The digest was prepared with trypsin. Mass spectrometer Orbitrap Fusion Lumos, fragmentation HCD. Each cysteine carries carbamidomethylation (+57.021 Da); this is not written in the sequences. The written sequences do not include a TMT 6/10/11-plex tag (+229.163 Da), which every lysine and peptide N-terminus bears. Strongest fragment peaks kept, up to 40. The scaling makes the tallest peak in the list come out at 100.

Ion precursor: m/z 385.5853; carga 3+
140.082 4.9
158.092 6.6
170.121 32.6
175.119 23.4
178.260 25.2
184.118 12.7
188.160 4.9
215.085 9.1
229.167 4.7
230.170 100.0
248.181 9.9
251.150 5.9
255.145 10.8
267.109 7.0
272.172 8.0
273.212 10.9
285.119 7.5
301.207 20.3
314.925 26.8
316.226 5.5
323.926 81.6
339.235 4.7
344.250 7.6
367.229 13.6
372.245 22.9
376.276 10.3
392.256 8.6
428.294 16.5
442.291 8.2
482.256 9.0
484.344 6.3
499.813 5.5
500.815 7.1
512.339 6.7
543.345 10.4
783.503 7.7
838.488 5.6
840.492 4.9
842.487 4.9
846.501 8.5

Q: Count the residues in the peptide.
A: Residues: 7.

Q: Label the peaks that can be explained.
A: y1 175.119 | y2 272.172 | y5 783.503 | y5^2 392.256 | b1 301.207 | b2 372.245 | b5^2 442.291 | y1-NH3 158.092 | y2-NH3 255.145 | a1 273.212 | a2 344.250 | PGK internal 512.339 | tag ion 230.170

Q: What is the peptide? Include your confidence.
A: AAPGKPR - 98%

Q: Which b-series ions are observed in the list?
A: b1, b2 and b5.

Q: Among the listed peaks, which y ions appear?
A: y1, y2 and y5.

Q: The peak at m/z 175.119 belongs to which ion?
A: For m/z 175.119, the assignment is y1: the last residue (R), charge 1+.